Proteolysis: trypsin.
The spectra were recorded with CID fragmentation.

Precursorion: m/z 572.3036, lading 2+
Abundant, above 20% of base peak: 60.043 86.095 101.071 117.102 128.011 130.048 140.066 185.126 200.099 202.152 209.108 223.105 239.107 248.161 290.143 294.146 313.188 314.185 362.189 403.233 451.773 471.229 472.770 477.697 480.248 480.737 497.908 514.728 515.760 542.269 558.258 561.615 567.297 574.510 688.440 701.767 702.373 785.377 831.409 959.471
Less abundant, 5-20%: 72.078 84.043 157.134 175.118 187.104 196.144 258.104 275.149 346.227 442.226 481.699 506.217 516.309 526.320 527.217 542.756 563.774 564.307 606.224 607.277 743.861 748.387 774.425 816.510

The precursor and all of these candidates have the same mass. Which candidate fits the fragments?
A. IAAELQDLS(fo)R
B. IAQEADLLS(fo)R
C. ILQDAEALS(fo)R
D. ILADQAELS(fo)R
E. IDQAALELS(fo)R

B

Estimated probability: 90%
Interpreted peaks: imm E-H2O at 84.043, imm L/I at 86.095, imm Q at 101.071, a2 at 157.134, y1 at 175.118, b2 at 185.126, y2 at 290.143, b3 at 313.188, y3 at 403.233, b4 at 442.226, y8-H2O++ at 471.229, y8++ at 480.248, y9++ at 515.760, y4 at 516.309, y6 at 702.373, y7 at 831.409, y8 at 959.471